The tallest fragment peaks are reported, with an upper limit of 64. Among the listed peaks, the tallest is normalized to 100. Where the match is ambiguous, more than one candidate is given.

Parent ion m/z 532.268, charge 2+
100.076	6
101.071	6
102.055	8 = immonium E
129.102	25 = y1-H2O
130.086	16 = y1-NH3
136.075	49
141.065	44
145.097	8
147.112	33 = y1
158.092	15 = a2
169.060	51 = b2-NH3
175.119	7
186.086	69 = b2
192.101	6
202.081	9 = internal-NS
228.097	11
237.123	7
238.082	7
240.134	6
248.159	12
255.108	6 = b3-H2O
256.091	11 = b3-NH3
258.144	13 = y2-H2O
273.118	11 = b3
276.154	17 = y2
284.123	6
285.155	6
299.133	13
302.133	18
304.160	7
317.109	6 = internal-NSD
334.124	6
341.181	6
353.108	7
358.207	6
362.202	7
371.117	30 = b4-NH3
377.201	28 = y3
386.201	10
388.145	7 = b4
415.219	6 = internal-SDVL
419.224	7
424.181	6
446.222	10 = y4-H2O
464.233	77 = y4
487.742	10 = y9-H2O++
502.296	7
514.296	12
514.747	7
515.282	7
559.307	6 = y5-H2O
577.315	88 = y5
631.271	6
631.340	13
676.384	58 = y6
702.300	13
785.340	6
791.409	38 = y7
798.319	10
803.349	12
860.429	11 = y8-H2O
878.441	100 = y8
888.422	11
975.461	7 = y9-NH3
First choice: ANSDVLSTEK - secure
Modified residues: none | Theoretical neutral mass: 1062.5193 Da | Share of listed intensity explained: 67% | Bond coverage: 8 of 9 | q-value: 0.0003 | Protein: Rootletin-like isoform X1 (LOC116290534, A0A6P8HCS5) | Order not shown by the fragments: A1-N2
Likely co-fragmented peptide: ATEREDTYENQIK, 3+, precursor 532.92. Ions: b3 302.133, y4 502.296, y5 631.340, b6 702.300, b7 803.349

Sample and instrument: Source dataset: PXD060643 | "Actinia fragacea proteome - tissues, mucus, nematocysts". The biological source of the sample is Actinia fragacea. Recorded for this sample: extract: SDT buffer protein extract, trypsin digest. Protein digestion was performed with trypsin. The mass spectrometer used for acquisition was Q Exactive HF.